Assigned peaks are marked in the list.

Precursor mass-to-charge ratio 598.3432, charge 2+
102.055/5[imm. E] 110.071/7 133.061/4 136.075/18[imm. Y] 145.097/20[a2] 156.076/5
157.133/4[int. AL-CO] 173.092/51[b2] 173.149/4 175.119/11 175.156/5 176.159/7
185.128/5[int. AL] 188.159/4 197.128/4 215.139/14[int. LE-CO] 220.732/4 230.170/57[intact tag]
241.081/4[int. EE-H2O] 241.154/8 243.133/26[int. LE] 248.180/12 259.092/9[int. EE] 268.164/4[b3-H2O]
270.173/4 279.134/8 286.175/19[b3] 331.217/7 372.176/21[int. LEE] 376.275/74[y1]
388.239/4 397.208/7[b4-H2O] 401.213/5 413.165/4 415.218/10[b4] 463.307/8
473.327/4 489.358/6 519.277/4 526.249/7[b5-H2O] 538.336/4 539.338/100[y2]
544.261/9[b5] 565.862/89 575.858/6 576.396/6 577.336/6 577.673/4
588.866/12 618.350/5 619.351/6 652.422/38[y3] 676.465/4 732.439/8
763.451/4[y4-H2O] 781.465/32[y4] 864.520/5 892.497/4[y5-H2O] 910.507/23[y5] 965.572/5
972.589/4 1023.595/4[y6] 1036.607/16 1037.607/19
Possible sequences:
1) TALEEIYK[TMT6plex]	almost certain
PTMs: a TMT 6/10/11-plex tag on K8
Theoretical neutral mass: 1194.6699 Da
Precursor mass error: +1.6 ppm
Bonds covered: 6 of 7
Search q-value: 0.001
Protein's organism: Oceanidesulfovibrio marinus
Measured neutral mass: 1194.672 Da
Residues the ladder does not order: T1-A2

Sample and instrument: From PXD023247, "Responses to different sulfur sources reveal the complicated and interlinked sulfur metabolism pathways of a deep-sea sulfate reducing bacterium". Sample organism: Oceanidesulfovibrio marinus. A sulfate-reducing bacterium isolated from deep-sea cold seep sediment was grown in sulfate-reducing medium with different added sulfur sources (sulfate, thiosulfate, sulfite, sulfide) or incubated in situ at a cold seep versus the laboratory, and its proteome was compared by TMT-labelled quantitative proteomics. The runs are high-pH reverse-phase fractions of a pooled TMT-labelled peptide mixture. Conditions of this sample: run type: fraction series; strain: CS1; material: cells. Proteolysis: trypsin. Note that the data were acquired on Q Exactive Plus with HCD fragmentation.